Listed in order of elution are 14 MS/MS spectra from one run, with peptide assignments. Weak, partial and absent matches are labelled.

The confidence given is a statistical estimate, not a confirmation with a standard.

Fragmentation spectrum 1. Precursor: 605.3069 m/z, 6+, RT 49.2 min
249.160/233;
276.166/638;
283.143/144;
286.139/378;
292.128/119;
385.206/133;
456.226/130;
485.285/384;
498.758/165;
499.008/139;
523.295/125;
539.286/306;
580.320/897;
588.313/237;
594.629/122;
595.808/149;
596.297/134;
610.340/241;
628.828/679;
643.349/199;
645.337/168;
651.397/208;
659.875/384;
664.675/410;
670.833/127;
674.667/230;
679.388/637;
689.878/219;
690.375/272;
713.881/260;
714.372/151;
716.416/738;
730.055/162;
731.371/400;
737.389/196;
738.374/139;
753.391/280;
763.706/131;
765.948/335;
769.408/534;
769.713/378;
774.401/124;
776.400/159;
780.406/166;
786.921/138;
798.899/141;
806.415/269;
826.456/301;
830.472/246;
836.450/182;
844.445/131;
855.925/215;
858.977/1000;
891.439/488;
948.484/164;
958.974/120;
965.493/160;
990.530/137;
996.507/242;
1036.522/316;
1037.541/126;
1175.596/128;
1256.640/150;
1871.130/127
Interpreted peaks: -
Peptide matches: unassigned

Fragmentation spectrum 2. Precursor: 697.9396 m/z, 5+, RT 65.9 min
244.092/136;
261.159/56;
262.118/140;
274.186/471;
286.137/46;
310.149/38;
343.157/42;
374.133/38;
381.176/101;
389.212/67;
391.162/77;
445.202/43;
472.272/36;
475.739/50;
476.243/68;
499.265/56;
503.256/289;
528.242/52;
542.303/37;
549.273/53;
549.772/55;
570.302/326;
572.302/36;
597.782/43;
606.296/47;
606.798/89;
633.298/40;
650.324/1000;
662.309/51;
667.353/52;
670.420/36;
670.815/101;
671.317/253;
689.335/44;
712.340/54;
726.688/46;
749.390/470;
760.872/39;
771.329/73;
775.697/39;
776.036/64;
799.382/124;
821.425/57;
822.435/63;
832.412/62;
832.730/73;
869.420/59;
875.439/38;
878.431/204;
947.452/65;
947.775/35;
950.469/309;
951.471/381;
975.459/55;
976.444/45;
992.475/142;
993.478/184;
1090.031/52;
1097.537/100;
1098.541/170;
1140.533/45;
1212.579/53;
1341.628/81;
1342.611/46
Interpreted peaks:
549.273,y5
650.324,y6
992.475,y9
950.469,y18++
633.298,y6-NH3
286.137,internal STP
343.157,internal EVN
993.478,y9 isotope
Peptide matches:
  MSTPPLAASGMAPGPFAGPQAQQAAREVNTASLCR as its M+2 isotope	low
  ILNVPMSSQLAANHWNQQQAEQEERM[Oxidation]RMK as its M+2 isotope	very low
  MSTPPLAASGMAPGPFAGPQAQQAAREVN[Deamidated]TASLCR as its M+1 isotope	very low

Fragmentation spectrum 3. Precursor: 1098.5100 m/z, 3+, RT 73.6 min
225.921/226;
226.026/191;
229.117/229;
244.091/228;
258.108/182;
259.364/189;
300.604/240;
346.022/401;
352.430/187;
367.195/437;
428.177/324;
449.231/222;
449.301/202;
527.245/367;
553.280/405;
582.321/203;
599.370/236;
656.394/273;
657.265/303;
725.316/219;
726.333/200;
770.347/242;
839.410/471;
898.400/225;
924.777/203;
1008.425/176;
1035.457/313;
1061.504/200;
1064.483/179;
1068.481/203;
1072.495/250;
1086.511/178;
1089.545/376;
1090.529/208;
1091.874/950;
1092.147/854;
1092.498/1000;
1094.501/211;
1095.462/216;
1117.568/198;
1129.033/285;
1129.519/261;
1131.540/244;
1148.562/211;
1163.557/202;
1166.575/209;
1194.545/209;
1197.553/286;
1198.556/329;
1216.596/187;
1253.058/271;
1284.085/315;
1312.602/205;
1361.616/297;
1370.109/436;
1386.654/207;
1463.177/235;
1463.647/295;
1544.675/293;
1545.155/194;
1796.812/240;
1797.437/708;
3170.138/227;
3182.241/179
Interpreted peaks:
367.195,y3
553.280,y4
725.316,y6
1072.495,y18++
1129.033,y19++
1197.553,y20++
1386.654,y23++
244.091,b2
657.265,b5
770.347,b6
898.400,b7
1035.457,b8
1148.562,b9
1284.085,b21++
1312.602,b22++
1370.109,b23++
1463.177,b24++
1544.675,b25++
1253.058,y21-NH3++
1131.540,b9-NH3
1361.616,b23-NH3++
1092.147,parent-NH3+++
Peptide matches:
  ENFEHIQHIVIDEAQN[Deamidated]FRTEDGDWYGK as its M+2 isotope	low
  ENFEHIQHIVIDEAQ[Deamidated]NFRTEDGDWYGK as its M+2 isotope	very low

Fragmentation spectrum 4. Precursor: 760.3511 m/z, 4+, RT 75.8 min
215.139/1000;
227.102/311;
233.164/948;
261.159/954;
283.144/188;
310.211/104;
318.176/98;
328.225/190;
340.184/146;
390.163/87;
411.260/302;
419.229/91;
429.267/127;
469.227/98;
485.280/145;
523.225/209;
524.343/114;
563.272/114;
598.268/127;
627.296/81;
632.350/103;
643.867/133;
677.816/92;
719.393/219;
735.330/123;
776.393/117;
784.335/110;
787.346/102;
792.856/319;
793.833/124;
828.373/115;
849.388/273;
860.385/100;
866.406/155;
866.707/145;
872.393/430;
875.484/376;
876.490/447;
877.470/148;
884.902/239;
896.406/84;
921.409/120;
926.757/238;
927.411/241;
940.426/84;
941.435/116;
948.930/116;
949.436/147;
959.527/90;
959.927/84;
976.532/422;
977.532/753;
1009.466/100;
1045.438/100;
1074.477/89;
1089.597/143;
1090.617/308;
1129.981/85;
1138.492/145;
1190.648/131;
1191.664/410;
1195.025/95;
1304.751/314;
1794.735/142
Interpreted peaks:
318.176,y3
419.229,y4
563.272,y6
627.296,y13++
677.816,y14++
735.330,y15++
792.856,y16++
849.388,y17++
884.902,y18++
948.930,y19++
1138.492,y22++
1195.025,y23++
872.393,y25+++
926.757,y26+++
261.159,b2
784.335,y16-NH3++
940.426,y19-NH3++
1129.981,y22-NH3++
896.406,b7-H2O
233.164,a2
340.184,internal PEI
390.163,internal YPE
949.436,y19++ isotope
Peptide matches:
  IFYPEIEEVQALDDTERGSGGFGSTGKN plus a sodium ion in place of a proton (+21.982 Da), site not determined	high

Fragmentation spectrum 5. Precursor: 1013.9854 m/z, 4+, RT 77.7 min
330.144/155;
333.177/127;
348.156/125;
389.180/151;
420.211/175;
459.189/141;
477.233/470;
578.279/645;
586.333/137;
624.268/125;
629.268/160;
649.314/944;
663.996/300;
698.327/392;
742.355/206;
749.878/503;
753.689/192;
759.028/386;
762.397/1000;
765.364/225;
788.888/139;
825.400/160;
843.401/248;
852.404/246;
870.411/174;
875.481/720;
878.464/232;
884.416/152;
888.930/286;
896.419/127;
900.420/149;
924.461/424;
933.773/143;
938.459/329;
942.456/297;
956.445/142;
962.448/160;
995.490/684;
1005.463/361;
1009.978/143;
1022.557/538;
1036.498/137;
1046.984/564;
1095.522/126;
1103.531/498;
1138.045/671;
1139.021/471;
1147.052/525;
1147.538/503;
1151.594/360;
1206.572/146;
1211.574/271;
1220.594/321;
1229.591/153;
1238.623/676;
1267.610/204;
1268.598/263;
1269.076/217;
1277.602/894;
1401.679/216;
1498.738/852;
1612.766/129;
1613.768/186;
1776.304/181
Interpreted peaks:
333.177,y3
420.211,y4
477.233,y5
578.279,y6
649.314,y7
762.397,y8
875.481,y9
1022.557,y10
1151.594,y11
1238.623,y12
1401.679,y13
1498.738,y14
749.878,y14++
1612.766,y15
1267.610,b12
788.888,b15++
888.930,b17++
938.459,b18++
995.490,b19++
663.996,b19+++
1046.984,b20++
698.327,b20+++
1103.531,b21++
1147.052,b22++
1220.594,b23++
1277.602,b24++
884.416,b25+++
1211.574,b34+++
1229.591,y23-H2O++
1036.498,b10-NH3
1138.045,b22-H2O++
1268.598,b24-H2O++
1269.076,b24-NH3++
330.144,internal PYS-H2O
348.156,internal PYS
624.268,internal PYSEF
1613.768,y15 isotope
Peptide matches:
  SNTTSKPSHLVDAHTAEVNCLSFNPYSEFILATGSADK as its M+1 isotope	low
  SNTTSKPSHLVDAHTAEVNCLSFN[Deamidated]PYSEFILATGSADK	low
A deamidated peptide is hard to tell from a heavier isotope of the unmodified one.

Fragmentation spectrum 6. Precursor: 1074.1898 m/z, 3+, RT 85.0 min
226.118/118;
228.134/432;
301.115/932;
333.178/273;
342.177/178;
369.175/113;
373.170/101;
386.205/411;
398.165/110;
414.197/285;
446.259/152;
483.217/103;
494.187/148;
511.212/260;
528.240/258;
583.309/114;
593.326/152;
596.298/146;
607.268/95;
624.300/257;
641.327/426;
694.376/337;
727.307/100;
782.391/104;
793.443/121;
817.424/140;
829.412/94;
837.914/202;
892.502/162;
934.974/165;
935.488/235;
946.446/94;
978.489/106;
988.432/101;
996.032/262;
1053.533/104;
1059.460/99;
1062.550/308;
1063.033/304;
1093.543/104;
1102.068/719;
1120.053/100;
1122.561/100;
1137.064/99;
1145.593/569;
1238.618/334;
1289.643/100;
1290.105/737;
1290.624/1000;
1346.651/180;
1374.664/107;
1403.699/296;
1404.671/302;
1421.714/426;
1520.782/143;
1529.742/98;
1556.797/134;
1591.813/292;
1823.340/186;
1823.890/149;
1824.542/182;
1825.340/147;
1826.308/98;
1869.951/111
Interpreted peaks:
333.178,y3
446.259,y4
593.326,y5
694.376,y6
793.443,y7
892.502,y8
1122.561,y10
1421.714,y13
1520.782,y14
1591.813,y15
996.032,y19++
1053.533,y20++
1102.068,y21++
1145.593,y22++
1238.618,y23++
1290.105,y24++
1346.651,y25++
1403.699,y26++
301.115,b3
414.197,b4
528.240,b5
641.327,b6
1093.543,y21-NH3++
1137.064,y22-NH3++
511.212,b5-NH3
624.300,b6-NH3
727.307,b7-NH3
386.205,a4
228.134,internal NI
342.177,internal NIN
398.165,internal PDGQ
Peptide matches:
  GENINICWSPDGQTIAVGNKDDVVTFIDAK as its M+1 isotope	very high

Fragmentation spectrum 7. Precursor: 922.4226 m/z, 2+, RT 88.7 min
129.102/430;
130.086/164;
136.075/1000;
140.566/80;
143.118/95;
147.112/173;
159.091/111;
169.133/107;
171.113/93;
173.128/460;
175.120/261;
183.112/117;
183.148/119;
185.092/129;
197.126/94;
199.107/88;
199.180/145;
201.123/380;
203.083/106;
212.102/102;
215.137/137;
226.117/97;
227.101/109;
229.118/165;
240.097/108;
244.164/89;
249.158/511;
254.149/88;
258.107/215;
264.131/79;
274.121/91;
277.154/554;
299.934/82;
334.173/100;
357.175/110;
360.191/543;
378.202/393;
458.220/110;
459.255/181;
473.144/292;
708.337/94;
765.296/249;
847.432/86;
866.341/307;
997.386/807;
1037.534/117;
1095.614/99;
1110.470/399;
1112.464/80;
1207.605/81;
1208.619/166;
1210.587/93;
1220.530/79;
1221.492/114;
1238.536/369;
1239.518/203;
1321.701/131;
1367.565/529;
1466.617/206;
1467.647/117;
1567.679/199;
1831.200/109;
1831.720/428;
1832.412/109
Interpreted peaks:
175.120,y1
997.386,y9
1110.470,y10
1238.536,y11
1367.565,y12
1466.617,y13
1567.679,y14
277.154,b2
378.202,b3
1220.530,y11-H2O
1221.492,y11-NH3
360.191,b3-H2O
459.255,b4-H2O
249.158,a2
143.118,internal VA-CO
171.113,internal VA
173.128,internal TV-CO
183.112,internal TV-H2O
197.126,internal LT-H2O
201.123,internal TV
203.083,internal CV
215.137,internal LT
229.118,internal VE
240.097,internal EQ-H2O
258.107,internal EQ
274.121,internal CVA
357.175,internal VEQ
458.220,internal TVEQ
136.075,imm. Y
Peptide matches:
  YLTVEQIM[Oxidation]T[Dehydrated]CVADTCR	very low
  YLTVEQIM[Oxidation]TCVADT[Dehydrated]CR	very low
  YLTVEQIM[Oxidation]TCVAD[Dehydrated]TCR	very low
The site of the modification is ambiguous.

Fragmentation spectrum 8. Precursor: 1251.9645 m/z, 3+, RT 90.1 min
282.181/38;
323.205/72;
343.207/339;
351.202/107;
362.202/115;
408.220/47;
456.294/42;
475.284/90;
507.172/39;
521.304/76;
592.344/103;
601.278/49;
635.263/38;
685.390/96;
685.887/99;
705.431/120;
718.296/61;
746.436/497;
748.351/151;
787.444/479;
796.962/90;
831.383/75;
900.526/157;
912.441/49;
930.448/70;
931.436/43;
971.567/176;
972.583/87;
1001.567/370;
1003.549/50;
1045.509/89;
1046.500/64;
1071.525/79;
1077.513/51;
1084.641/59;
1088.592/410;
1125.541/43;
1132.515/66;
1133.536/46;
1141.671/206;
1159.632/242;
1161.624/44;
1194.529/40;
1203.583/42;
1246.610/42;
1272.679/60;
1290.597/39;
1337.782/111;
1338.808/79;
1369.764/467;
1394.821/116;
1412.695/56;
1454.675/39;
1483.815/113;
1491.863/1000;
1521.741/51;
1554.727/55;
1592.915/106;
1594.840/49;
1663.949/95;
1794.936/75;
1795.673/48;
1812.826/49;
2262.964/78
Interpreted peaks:
362.202,y4
475.284,y5
1001.567,y10
1088.592,y11
1159.632,y12
1369.764,y14
685.390,y14++
1483.815,y15
718.296,b8
831.383,b9
930.448,b10
1077.513,b11
1071.525,b20++
1594.840,y16-NH3
912.441,b10-H2O
282.181,internal PLA
685.887,y14++ isotope
Peptide matches:
  ADTSSQGALVFLSKDYEIESQNPLASPTNTLLGSAK as its M+1 isotope	moderate
  ADTSSQGALVFLSKDYEIESQ[Deamidated]NPLASPTNTLLGSAK	very low
A deamidated peptide is hard to tell from a heavier isotope of the unmodified one.

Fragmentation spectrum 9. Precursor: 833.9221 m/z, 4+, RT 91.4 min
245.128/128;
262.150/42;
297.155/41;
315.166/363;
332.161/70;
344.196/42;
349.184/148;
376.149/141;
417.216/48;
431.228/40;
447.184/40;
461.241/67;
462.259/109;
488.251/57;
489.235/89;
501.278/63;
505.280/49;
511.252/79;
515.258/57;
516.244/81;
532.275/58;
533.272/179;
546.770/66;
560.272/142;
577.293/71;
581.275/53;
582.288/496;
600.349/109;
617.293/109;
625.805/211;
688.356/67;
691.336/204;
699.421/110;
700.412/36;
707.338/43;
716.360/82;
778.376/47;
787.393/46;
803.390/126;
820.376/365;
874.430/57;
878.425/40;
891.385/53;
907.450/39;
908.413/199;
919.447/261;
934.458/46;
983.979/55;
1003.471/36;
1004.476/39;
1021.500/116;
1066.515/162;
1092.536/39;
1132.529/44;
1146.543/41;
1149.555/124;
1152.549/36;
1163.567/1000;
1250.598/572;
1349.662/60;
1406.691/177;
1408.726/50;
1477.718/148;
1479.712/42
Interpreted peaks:
262.150,y2
349.184,y3
577.293,y5
691.336,y6
245.128,b2
560.272,b5
707.338,b6
332.161,a3
532.275,a5
Peptide matches:
  PFDTVFIFYM[Oxidation]KPGQKTNQEILKNVESSR	very low
  TTQ[Deamidated]VPQFILDDFIQNDRAAECNIVVTQPR	very low
  TTQVPQ[Deamidated]FILDDFIQNDRAAECNIVVTQPR	very low
  TTQVPQFILDDFIQNDRAAECNIVVTQPR as its M+1 isotope	very low

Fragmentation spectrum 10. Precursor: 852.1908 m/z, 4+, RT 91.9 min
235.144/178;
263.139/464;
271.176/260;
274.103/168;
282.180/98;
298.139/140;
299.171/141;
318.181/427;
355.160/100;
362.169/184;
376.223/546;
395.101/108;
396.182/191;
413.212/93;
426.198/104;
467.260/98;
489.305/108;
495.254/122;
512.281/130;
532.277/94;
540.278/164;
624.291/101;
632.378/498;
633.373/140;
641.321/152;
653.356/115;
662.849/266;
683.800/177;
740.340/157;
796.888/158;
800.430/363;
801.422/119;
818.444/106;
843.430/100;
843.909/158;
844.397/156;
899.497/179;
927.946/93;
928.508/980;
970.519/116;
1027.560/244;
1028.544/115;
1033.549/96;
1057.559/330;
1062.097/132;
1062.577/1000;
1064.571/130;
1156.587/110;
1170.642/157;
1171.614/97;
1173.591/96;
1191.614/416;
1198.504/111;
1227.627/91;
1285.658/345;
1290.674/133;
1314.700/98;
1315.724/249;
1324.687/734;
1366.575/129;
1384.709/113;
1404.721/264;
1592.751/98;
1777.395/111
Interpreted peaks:
540.278,y4
653.356,y5
800.430,y6
899.497,y7
970.519,y8
1027.560,y9
1156.587,y10
1227.627,y11
1324.687,y12
662.849,y12++
263.139,b2
376.223,b3
489.305,b4
843.909,b18++
927.946,b20++
318.181,y5-H2O++
235.144,a2
282.180,internal PAL
298.139,internal PAE
355.160,internal PAEG
426.198,internal PAEGA
Peptide matches:
  VYLLPDGREEGAGGSAGGPALLPAEGAVFLTTYR as its M+1 isotope	low

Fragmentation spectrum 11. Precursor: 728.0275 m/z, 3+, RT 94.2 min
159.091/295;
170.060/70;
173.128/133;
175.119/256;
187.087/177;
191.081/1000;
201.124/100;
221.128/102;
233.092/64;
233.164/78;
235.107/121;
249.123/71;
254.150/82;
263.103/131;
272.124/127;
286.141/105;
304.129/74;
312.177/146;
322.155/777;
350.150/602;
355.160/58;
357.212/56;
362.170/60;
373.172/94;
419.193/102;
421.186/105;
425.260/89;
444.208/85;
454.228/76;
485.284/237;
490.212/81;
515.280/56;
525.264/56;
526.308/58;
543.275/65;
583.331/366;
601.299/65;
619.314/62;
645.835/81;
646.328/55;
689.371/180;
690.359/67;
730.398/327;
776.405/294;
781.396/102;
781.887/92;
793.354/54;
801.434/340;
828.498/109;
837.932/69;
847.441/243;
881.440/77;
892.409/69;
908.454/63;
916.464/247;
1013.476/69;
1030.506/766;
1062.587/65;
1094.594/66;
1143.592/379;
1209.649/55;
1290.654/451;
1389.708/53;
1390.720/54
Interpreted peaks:
175.119,y1
776.405,b6
847.441,b7
690.359,b11++
781.887,b13-H2O++
201.124,a2
Peptide matches:
  DLRLYDAYVNRNSSHNSR as its M+2 isotope	very low
  QVYDIAAKFGGLAAGEDNGQR as its M+2 isotope	very low
Another sequence also explains some of the peaks.

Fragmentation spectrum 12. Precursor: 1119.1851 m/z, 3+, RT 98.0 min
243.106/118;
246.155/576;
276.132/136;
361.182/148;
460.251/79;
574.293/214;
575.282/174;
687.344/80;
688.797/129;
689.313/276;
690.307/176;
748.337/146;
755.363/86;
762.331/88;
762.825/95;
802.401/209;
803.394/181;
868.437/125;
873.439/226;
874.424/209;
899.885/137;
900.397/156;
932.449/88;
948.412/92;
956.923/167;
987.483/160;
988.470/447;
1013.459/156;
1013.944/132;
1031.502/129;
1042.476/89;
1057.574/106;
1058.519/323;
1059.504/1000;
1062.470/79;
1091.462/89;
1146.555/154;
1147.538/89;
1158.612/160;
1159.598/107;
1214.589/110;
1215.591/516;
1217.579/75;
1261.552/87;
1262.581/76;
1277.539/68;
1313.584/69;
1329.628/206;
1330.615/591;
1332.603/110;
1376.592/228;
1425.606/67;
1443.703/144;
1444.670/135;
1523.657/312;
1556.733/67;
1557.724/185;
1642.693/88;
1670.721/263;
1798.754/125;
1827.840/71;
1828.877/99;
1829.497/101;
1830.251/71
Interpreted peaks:
246.155,y2
361.182,y3
460.251,y4
574.293,y5
689.313,y6
802.401,y7
873.439,y8
988.470,y9
1059.504,y10
1215.591,y12
1330.615,y13
1443.703,y14
1557.724,y15
755.363,b7
868.437,b8
1031.502,b9
1146.555,b10
1261.552,b11
1376.592,b12
688.797,b12++
1523.657,b13
762.331,b13++
1670.721,b14
899.885,b15++
956.923,b16++
1013.459,b17++
1042.476,y10-NH3
1313.584,y13-NH3
948.412,b16-NH3++
1062.470,b18-NH3++
243.106,internal QN
276.132,internal FQ
762.825,b13++ isotope
Peptide matches:
  VGPDTERIYDDDFFQNLDGVAN[Deamidated]ALDNVDAR	moderate
  VGPDTERIYDDDFFQNLDGVANALDN[Deamidated]VDAR	very low
The site of the modification is ambiguous.

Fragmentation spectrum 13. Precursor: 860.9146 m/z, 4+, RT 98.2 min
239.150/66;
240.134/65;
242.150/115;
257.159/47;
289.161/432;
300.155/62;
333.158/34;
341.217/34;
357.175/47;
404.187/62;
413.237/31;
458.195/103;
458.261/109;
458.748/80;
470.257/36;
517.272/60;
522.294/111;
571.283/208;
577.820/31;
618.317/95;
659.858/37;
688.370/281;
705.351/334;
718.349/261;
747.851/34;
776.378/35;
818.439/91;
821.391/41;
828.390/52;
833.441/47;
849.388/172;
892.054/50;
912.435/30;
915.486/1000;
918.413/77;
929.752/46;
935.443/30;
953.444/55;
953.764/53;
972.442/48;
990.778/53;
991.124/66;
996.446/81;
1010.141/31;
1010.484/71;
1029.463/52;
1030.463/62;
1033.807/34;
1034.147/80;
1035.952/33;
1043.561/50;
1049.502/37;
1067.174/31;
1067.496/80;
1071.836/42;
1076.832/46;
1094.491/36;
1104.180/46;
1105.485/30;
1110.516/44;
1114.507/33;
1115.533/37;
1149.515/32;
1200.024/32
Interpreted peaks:
289.161,y2
404.187,y3
517.272,y4
618.317,y5
705.351,y6
818.439,y7
915.486,y8
522.294,y9++
659.858,y11++
688.370,y12++
458.195,b4
571.283,b5
718.349,b6
849.388,b7
821.391,a7
242.150,internal IQ
257.159,internal QK
333.158,internal GFQ
341.217,internal QLV
357.175,internal DIQ
470.257,internal DIQL
Peptide matches:
  RGEDLFMCM[Oxidation]DIQLVE[Dehydrated]ALCGFQKPISTLDNR	very low
  RGEDLFMCM[Oxidation]D[Dehydrated]IQLVEALCGFQKPISTLDNR	very low
The site of the modification is ambiguous.

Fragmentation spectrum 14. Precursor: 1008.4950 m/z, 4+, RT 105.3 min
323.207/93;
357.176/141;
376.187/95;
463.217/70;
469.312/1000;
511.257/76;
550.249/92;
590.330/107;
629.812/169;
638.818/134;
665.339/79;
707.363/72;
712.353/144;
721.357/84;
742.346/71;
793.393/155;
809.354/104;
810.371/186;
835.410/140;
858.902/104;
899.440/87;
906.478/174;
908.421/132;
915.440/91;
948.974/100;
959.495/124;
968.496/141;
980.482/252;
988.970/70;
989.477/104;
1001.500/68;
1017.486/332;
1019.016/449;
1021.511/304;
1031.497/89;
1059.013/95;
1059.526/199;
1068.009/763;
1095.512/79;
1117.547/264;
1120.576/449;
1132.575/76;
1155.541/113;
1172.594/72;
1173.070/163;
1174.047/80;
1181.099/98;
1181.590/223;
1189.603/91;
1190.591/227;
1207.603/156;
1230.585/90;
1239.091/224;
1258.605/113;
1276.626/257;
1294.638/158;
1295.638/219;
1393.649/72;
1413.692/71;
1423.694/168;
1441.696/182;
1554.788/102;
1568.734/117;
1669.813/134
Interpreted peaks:
469.312,y4
810.371,y7
980.482,y9
1095.512,y10
1393.649,y13
858.902,y16++
915.440,y17++
988.970,y18++
1017.486,y19++
1068.009,y20++
712.353,y20+++
1117.547,y21++
1181.590,y22++
1239.091,y23++
1295.638,y24++
1230.585,y33+++
665.339,b5
793.393,b6
906.478,b7
1021.511,b8
511.257,b8++
1120.576,b9
1207.603,b10
1294.638,b11
1441.696,b12
721.357,b12++
1554.788,b13
1669.813,b14
835.410,b14++
899.440,b15++
948.974,b16++
968.496,y19-H3PO4++
1059.013,y20-H2O++
1173.070,y22-NH3++
1189.603,b10-H2O
1190.591,b10-NH3
1276.626,b11-H2O
638.818,b11-H2O++
1423.694,b12-H2O
1019.016,b18-H2O++
323.207,internal PPK
357.176,internal QLD
376.187,internal FLD
463.217,internal SFLD
989.477,y18++ isotope
Peptide matches:
  LVEWHQLDVSSFLDQVTGFLGEHGQLDGLSSS[Phospho]PPKK	moderate
  LVEWHQLDVSSFLDQVTGFLGEHGQLDGLS[Phospho]SSPPKK	very low
  LVEWHQLDVSSFLDQVTGFLGEHGQLDGLSS[Phospho]SPPKK	very low
The site of the modification is ambiguous.

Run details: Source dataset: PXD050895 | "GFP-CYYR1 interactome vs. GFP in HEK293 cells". The sample was obtained from Homo sapiens. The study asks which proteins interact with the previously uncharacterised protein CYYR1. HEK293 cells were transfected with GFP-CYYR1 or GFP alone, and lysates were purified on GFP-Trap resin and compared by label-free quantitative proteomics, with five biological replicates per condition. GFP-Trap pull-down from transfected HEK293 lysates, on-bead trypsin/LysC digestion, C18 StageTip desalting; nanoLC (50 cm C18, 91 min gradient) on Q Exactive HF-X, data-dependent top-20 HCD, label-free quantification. Conditions of this sample: strain: HEK293; material: cell lysate; extract: GFP-Trap affinity pull-down. Cleavage enzyme: trypsin. MS/MS on Q Exactive HF-X, fragmentation by HCD.